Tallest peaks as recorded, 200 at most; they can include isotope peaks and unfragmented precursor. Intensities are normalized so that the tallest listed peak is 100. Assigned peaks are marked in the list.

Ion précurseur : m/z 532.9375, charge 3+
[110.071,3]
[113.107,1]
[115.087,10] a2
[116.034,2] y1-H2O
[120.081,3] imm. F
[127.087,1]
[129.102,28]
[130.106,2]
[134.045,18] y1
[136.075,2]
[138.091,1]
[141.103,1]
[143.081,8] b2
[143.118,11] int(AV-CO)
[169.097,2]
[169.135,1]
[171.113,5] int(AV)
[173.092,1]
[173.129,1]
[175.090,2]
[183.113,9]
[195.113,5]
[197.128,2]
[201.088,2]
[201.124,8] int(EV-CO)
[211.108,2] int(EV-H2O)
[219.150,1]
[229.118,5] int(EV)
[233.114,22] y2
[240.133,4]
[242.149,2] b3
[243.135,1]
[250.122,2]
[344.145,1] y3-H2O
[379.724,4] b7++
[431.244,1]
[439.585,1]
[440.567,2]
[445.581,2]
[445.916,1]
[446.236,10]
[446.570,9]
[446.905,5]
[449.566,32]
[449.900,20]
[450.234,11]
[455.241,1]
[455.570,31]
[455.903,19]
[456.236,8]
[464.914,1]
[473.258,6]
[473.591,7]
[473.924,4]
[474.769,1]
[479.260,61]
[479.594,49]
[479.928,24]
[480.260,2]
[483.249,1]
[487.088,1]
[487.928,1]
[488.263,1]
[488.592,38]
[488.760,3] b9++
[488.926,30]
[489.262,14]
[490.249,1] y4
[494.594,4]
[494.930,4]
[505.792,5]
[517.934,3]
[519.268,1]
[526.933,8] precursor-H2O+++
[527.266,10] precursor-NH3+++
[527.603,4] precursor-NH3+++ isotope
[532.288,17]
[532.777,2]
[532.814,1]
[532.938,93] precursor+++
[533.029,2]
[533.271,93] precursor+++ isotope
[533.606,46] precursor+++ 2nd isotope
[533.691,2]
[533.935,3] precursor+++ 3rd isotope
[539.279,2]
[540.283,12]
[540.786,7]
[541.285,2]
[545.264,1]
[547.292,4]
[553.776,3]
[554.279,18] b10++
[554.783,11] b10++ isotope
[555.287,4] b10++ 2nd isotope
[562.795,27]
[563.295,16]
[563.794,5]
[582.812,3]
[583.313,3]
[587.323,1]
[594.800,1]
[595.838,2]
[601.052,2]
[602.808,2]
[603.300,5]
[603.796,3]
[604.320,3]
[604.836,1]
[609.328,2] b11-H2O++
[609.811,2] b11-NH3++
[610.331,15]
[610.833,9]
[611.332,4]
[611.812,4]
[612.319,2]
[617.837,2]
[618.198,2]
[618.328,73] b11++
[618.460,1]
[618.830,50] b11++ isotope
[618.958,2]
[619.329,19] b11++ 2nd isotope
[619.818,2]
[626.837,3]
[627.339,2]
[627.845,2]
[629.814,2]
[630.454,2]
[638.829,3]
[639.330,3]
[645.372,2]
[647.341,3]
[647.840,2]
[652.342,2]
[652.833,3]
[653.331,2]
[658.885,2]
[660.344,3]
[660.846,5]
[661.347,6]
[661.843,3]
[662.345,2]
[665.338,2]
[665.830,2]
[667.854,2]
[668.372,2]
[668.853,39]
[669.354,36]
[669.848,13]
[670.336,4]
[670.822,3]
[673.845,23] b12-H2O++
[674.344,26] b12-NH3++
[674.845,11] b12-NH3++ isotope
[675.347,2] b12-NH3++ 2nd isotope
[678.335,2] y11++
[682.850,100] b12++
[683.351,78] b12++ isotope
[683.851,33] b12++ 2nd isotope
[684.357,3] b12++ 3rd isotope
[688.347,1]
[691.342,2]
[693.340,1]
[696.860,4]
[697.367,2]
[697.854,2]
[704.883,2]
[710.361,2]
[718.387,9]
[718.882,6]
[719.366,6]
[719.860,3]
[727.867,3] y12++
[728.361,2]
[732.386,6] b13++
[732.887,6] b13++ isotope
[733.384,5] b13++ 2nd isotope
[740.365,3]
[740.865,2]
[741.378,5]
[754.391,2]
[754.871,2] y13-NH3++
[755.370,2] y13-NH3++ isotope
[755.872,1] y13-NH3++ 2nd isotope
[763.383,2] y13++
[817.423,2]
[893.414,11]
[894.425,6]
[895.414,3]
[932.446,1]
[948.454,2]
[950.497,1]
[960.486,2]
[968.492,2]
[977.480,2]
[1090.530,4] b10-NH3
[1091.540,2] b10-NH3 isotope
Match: AAVFRGRMSMKEVD
Match probability: 99%
PTMs: none; Molecular formula: C67H113N21O20S2; Mass error: -0.3 ppm; Cleavages seen: 9 of 13; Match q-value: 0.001; Residues whose order the peaks leave open: F4-R7, M8-S9

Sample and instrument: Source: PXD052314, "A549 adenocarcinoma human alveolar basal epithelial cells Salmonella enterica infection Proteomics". Species listed for the study: Escherichia coli and Homo sapiens. Sample details: strain: A549; material: cells. No protease was used to prepare these peptides. Instrument: Orbitrap Exploris 480; fragmentation: HCD.